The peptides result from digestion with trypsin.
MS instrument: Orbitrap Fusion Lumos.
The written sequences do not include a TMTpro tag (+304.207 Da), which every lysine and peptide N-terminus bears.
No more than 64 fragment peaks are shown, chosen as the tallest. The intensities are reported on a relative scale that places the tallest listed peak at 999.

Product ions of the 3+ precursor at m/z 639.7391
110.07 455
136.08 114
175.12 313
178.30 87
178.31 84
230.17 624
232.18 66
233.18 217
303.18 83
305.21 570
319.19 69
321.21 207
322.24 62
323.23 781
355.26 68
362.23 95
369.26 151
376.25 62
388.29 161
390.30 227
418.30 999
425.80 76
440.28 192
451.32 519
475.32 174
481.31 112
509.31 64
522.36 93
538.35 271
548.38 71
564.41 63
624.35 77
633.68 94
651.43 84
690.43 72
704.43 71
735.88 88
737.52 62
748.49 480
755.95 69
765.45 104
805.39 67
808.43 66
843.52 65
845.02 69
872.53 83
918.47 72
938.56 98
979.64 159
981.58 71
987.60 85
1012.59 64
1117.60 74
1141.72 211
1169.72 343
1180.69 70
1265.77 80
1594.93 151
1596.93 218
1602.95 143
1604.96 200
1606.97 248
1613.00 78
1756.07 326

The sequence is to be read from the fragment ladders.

Converting the precursor at m/z 639.7391 (3+) to neutral mass gives 1916.195 Da.

Series: y; read from: C-terminus; start: water plus a proton (19.018):
y1 451.32: +432.30 = K(+304.21)
y2 538.35: +87.03 = S
y3 651.43: +113.08 = L/I
y4 748.49: +97.06 = P
y5 938.56: +190.07 = W(+3.99)
y7 1180.69: +242.13 = possibly E + L/I (order not shown)
Delta (MH+ - last y): 736.51 = K(+304.21) with the terminal +304.21

Start at 1.007 (a proton) and follow the b series from the N-terminus:
b1 737.52: +736.51 = K(+304.21) with the terminal +304.21
b3 979.64: +242.12 = possibly E + L/I, or N + Q (order not shown)
b4 1169.72: +190.08 = W(+3.99)

So far the sequence reads K<242.12>W(kyn)PLSK, with masses in place of the unread parts. Mass does not tell L from I, so L stands for either.

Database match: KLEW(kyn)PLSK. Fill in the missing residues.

242.12 Da is LE, whose residues add up to 242.127.
Peptide mass: 1916.192 Da (calculated).

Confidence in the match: probable
Marked peaks: y1 451.32, y2 538.35, y3 651.43, y4 748.49, y5 938.56, y7 1180.69, b1 737.52, b1²⁺ 369.26, b2²⁺ 425.80, b3 979.64, b4 1169.72, b6²⁺ 690.43, a4 1141.72, cleaved tag 305.21